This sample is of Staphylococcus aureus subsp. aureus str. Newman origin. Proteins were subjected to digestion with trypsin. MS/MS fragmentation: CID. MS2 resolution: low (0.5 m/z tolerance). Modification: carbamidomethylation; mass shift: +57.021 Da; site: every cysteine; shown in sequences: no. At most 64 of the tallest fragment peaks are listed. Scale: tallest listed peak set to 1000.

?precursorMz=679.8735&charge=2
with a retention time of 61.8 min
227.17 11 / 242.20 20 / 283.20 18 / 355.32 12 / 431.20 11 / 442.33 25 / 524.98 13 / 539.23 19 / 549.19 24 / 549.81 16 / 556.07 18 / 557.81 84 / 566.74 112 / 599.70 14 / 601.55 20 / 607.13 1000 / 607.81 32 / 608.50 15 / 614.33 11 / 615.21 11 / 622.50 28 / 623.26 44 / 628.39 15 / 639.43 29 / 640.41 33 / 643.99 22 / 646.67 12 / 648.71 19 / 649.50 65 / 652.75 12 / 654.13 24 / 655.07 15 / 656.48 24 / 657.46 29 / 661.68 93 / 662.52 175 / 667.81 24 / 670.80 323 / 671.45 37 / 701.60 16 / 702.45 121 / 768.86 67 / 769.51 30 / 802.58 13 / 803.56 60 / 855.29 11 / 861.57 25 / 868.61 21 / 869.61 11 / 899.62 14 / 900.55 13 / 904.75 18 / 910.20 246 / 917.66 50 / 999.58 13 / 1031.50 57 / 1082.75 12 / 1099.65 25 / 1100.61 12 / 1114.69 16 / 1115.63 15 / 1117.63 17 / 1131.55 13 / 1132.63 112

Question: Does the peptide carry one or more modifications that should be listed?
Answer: Yes. On the peptide: a heavy SILAC label on K12.

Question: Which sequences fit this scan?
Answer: LLTNNTPYSISK(+8) (confident, 99%)

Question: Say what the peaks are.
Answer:
557.81	y(10)-H2O++
566.74	y(10)++
639.43	b(6)-H2O
640.41	b(6)-NH3
657.46	b(6)
670.80	precursor-H2O++
702.45	y(6)
803.56	y(7)
1031.50	y(9)
1099.65	b(10)-H2O
1132.63	y(10)

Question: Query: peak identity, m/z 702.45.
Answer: m/z 702.45 is assigned as y(6), that is, the last 6 residues (PYSISK), charge 1+.

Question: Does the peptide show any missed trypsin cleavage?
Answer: No site was missed.

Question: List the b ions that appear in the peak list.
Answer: b6.